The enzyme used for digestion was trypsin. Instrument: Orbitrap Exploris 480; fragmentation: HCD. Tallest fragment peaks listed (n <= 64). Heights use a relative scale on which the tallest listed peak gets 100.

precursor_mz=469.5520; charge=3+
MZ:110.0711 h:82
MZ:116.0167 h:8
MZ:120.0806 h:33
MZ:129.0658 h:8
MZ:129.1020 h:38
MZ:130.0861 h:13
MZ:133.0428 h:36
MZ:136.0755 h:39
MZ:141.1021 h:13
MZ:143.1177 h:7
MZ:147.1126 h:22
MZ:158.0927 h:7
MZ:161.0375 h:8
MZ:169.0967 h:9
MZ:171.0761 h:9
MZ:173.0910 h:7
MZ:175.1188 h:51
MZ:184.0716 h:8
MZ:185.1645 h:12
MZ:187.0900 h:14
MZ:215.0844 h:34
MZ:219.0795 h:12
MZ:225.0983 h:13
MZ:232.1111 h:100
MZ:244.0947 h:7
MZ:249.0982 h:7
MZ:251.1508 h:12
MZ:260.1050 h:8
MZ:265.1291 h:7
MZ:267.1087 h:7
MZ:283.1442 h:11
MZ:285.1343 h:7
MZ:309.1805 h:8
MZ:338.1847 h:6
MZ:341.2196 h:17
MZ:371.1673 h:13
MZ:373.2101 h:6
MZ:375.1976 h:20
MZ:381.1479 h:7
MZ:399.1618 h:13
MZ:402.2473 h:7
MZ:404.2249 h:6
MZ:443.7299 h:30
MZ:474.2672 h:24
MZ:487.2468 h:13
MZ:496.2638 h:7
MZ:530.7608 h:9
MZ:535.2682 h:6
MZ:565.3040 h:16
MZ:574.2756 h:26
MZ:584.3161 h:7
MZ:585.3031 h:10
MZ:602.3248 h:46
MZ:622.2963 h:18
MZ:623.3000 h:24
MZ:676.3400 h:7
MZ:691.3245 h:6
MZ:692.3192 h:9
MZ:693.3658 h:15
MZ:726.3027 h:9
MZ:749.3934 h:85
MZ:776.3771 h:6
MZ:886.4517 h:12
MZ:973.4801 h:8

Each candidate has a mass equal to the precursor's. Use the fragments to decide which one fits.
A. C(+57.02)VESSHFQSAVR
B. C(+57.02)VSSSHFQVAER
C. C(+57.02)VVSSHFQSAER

C(+57.02)VSSSHFQVAER, option B. Tally of matched b and y ions: 3 for A, 12 for B and 4 for C.

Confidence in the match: very high, 99%
Fragment ions: y(1) (175.1188); y(3) (375.1976); y(4) (474.2672); y(5) (602.3248); y(6) (749.3934); y(7) (886.4517); y(7)^2+ (443.7299); y(8) (973.4801); y(8)^2+ (487.2468); y(9)^2+ (530.7608); y(10)^2+ (574.2756); b(2) (260.1050); y(1)-NH3 (158.0927); y(5)-H2O (584.3161); y(5)-NH3 (585.3031); a(1) (133.0428); a(2) (232.1111); internal-SH (225.0983); internal-HF (285.1343); internal-SSSH (399.1618); immonium H (110.0711); immonium F (120.0806)